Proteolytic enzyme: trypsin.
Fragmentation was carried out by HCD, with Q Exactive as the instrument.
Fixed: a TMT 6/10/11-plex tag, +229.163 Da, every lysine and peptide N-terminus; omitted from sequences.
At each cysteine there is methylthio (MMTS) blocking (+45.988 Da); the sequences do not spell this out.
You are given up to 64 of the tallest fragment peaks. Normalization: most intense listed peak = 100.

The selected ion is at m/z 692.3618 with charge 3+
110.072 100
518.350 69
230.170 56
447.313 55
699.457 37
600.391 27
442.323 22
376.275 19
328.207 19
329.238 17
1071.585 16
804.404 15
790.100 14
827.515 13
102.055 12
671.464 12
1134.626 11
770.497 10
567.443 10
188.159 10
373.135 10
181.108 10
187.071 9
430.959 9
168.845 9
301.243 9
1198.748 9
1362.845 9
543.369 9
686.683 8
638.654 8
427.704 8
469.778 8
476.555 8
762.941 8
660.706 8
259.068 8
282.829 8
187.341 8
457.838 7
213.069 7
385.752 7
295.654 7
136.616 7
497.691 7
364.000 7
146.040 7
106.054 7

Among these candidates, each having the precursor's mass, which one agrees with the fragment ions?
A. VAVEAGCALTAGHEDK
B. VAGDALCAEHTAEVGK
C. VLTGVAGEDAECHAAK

C, VLTGVAGEDAECHAAK.

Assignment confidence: 99%
Annotated peaks: E immonium at 102.06; H immonium at 110.07; internal GE at 187.07; tag ion at 230.17; a1+ at 301.24; y4++ at 328.21; b1+ at 329.24; internal AGED at 373.14; y1+ at 376.28; b2+ at 442.32; y2+ at 447.31; y3+ at 518.35; b3+ at 543.37; b4+ at 600.39; a5+ at 671.46; parent-NH3+++ at 686.68; b5+ at 699.46; b6+ at 770.50; y5+ at 804.40; b7+ at 827.52; b9+ at 1071.59